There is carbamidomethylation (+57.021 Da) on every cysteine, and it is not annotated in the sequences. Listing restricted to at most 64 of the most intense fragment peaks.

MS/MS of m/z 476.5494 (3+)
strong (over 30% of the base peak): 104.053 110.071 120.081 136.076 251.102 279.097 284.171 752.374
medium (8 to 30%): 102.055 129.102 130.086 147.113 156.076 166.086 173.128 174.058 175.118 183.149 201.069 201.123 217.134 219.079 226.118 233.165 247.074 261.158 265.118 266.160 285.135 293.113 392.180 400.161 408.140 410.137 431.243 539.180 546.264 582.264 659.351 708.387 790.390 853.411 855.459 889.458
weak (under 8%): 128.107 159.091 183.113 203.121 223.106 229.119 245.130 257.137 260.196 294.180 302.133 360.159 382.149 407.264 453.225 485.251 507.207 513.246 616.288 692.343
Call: MDYEVMLDFHK (very strong)
PTMs: none
Molecular formula: C64H94N14O19S2
Calculated monoisotopic mass: 1426.6261 Da
Precursor mass error: +0.2 ppm
Matched intensity: 73%
Backbone bonds with an ion: 9 of 10
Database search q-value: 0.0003
Measured neutral mass: 1426.626 Da
Fragment ions: 102.055 Imm-E; 104.053 Imm-M; 110.071 Imm-H; 120.081 Imm-F; 129.102 y1-H2O; 130.086 y1-NH3; 136.076 Imm-Y; 147.113 y1; 201.123 internal-EV-CO; 219.079 a2; 229.119 internal-EV; 245.130 internal-ML; 247.074 b2; 251.102 internal-DY-CO; 257.137 internal-FH-CO; 265.118 internal-YE-CO; 266.160 y2-H2O; 279.097 internal-DY; 284.171 y2; 285.135 internal-FH; 293.113 internal-YE; 360.159 internal-EVM; 392.180 internal-YEV; 400.161 internal-DFH; 408.140 internal-DYE; 410.137 b3; 431.243 y3; 507.207 internal-DYEV; 513.246 internal-LDFH; 539.180 b4; 546.264 y4; 659.351 y5; 790.390 y6; 889.458 y7

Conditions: The sample: organism: human gut metagenome; material: feces. The digesting enzyme was trypsin. The mass spectrometer was Q Exactive HF.